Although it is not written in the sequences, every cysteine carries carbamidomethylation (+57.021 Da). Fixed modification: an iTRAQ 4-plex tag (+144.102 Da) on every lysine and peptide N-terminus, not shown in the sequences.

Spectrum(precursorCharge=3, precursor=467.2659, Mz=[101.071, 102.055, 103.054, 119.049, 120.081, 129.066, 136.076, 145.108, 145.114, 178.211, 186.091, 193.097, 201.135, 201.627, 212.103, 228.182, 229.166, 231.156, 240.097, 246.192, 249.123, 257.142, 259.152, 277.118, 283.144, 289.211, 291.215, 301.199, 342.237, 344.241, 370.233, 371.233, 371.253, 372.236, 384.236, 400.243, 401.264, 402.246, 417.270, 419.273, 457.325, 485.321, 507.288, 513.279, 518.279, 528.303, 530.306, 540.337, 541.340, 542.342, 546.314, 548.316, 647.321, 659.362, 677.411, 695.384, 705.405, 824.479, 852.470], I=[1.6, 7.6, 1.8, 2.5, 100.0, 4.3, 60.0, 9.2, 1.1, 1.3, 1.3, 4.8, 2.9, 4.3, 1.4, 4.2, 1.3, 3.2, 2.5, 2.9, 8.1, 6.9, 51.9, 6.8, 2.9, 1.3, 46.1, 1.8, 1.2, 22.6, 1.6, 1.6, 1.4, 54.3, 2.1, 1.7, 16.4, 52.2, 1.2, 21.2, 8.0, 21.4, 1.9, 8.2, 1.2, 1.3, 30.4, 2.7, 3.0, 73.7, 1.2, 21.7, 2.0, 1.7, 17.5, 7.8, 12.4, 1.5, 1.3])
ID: NIIGYFEQK
Match confidence: 99%
Could also be: n/a
PTMs: only the fixed ones
Monoisotopic mass: 1398.7751 Da
Error: +0.6 ppm
Backbone bonds with an ion: 8 of 8
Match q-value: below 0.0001
Source protein: Endoplasmic reticulum resident protein 44 (Erp44, Q9D1Q6)
Protein positions: 162-170
Organism: Mus musculus
Labelled peaks: y1 (291.215) | y2 (419.273) | y3 (548.316) | y4 (695.384) | b1 (259.152) | b2 (372.236) | b3 (485.321) | b4 (542.342) | b5 (705.405) | b6 (852.470) | y2-H2O (401.264) | y2-NH3 (402.246) | y2-NH3^2 (201.627) | y3-H2O (530.306) | a1 (231.156) | a2 (344.241) | a3 (457.325) | a5 (677.411) | a6 (824.479) | int(FE-CO) (249.123) | int(FE) (277.118) | immonium Q (101.071) | immonium E (102.055) | immonium F (120.081) | immonium Y (136.076) | intact tag (145.108)

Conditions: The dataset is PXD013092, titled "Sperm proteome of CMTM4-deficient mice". This sample is of Mus musculus origin. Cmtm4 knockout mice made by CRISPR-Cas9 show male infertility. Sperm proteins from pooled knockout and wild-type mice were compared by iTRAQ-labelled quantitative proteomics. Experimental condition: material: sperm; itraq mix: Cmtm4 knockout and wild type. The enzyme used for digestion was trypsin. Spectra were acquired on Q Exactive.